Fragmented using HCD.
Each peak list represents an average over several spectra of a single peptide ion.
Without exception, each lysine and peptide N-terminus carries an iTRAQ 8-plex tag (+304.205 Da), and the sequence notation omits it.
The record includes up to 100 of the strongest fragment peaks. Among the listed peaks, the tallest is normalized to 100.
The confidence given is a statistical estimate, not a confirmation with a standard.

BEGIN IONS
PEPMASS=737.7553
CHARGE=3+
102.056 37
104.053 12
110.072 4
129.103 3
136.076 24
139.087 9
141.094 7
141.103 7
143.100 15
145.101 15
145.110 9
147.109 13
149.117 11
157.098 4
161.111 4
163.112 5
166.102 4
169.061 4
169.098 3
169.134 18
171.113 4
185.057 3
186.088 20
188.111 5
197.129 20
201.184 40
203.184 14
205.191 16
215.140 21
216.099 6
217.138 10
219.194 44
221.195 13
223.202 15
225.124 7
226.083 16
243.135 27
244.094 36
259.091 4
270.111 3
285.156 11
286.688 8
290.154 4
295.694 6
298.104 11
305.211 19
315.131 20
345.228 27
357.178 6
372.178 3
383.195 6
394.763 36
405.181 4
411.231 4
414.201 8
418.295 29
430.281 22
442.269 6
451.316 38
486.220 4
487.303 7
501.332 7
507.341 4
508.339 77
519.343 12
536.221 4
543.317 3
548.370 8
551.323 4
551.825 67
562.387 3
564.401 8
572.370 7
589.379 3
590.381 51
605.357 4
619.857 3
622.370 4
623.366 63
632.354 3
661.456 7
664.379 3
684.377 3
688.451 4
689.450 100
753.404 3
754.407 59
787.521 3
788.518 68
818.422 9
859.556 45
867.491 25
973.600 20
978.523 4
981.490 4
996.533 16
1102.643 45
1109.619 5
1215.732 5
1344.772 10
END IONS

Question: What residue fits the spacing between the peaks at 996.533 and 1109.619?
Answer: A difference of 113.086 is observed; it matches leucine or isoleucine (L/I), residue mass 113.084.

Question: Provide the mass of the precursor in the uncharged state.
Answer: The expression (m/z − 1.00728) × 3 evaluates to 2210.244 Da.

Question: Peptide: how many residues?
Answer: It contains 15 residues.

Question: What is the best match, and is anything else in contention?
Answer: LTAVVANELEIMDGK (confidence 99%)

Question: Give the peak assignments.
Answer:
| m/z | ion |
|---|---|
| 451.316 | y1 |
| 508.339 | y2 |
| 623.366 | y3 |
| 754.407 | y4 |
| 867.491 | y5 |
| 996.533 | y6 |
| 1109.619 | y7 |
| 418.295 | b1 |
| 519.343 | b2 |
| 590.381 | b3 |
| 689.450 | b4 |
| 788.518 | b5 |
| 859.556 | b6 |
| 973.600 | b7 |
| 1102.643 | b8 |
| 1215.732 | b9 |
| 1344.772 | b10 |
| 605.357 | y3-H2O |
| 978.523 | y6-H2O |
| 501.332 | b2-H2O |
| 572.370 | b3-H2O |
| 562.387 | a3 |
| 661.456 | a4 |
| 171.113 | int(AV) |
| 186.088 | int(AN) |
| 215.140 | int(EL-CO) |
| 216.099 | int(NE-CO) |
| 225.124 | int(EL-H2O) |
| 226.083 | int(NE-H2O) |
| 243.135 | int(EL) |
| 244.094 | int(NE) |
| 285.156 | int(VAN) |
| 315.131 | int(ANE) |
| 357.178 | int(NEL) |
| 372.178 | int(ELE) |
| 414.201 | int(VANE) |
| 486.220 | int(NELE) |
| 102.056 | imm(E) |
| 104.053 | imm(M) |
| 305.211 | tag ion |